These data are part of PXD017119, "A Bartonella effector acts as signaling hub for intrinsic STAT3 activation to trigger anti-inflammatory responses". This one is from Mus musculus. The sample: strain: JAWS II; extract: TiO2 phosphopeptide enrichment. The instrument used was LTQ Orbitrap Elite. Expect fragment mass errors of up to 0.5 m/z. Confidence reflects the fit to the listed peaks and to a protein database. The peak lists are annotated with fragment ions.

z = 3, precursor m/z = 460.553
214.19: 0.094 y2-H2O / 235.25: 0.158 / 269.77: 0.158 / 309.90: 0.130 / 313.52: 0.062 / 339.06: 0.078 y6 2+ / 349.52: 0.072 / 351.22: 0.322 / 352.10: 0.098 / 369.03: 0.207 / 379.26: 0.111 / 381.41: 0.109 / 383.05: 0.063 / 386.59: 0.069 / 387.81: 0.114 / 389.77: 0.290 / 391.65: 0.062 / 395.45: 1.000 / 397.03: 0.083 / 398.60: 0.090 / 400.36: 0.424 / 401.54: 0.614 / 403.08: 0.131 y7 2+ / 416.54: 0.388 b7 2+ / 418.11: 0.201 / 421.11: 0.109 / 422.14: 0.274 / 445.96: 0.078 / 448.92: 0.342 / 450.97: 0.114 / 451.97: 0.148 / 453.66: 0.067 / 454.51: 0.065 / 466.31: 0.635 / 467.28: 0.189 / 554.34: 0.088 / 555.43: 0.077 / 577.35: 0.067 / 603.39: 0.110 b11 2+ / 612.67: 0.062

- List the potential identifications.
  {"M(ox)PRSSQQYGPGR": 0.90}

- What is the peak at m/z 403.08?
  m/z 403.08 represents y7 2+, namely the last 7 residues (QQYGPGR), charge 2+.

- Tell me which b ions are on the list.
  b7 and b11.